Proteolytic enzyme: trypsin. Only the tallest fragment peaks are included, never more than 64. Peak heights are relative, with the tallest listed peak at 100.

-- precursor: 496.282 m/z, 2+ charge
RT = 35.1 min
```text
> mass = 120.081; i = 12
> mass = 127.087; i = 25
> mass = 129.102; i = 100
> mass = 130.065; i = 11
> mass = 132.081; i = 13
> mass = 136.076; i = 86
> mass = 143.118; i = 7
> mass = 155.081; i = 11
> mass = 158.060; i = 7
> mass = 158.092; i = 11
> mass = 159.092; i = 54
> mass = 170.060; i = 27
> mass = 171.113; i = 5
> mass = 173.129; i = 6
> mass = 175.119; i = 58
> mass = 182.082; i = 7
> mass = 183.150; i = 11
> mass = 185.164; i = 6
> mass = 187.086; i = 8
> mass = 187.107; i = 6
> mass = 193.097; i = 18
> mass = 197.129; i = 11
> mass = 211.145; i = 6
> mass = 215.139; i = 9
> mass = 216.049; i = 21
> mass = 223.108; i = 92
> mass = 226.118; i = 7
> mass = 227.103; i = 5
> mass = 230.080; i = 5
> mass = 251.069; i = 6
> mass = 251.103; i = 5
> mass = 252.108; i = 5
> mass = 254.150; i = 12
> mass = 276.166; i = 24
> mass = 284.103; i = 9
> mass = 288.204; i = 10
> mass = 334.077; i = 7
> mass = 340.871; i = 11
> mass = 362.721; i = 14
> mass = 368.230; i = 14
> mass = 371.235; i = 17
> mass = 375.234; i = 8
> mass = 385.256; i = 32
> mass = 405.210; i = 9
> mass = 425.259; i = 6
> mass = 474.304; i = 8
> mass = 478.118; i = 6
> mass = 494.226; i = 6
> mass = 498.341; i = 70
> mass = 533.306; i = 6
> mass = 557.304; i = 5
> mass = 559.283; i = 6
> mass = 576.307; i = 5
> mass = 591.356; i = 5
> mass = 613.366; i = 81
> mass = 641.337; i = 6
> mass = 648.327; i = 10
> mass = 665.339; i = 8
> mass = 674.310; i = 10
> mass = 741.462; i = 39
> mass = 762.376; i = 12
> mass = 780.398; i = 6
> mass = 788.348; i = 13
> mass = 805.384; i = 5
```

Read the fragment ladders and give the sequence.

The precursor ion at m/z 496.282 carries charge 2+, so its neutral mass is 990.549 Da.

y ladder from the C-terminus, baseline water + proton = 19.018:
y1 175.119: +156.101 = R
y2 288.204: +113.085 = L/I
y3 385.256: +97.052 = P
y4 498.341: +113.085 = L/I
y5 613.366: +115.025 = D
y6 741.462: +128.096 = K
Delta mass, final y ion to intact peptide (MH+): 250.09 = a gap consistent with C + F, or S + Y

b series, reading in from the N-terminus, initial value a proton (1.007):
b2 251.103: +250.096 = a gap consistent with C + F, or S + Y
b4 494.226: +243.123 = a gap consistent with D + K, or R + S

Result: [gap 250.096]KDLPLR, incomplete where a mass is shown. I and L are not distinguished.

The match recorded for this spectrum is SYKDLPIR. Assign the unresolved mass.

Gap 250.096 -> SY (250.095)
The whole peptide comes to 990.550 Da, against 990.549 measured.

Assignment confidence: 99%
Assignments:
136.076  immonium Y
158.092  y1-NH3
175.119  y1
183.150  internal LP-CO
211.145  internal LP
223.108  a2
251.103  b2
288.204  y2
362.721  y6-NH3(2+)
368.230  y3-NH3
371.235  y6(2+)
385.256  y3
494.226  b4
498.341  y4
613.366  y5
741.462  y6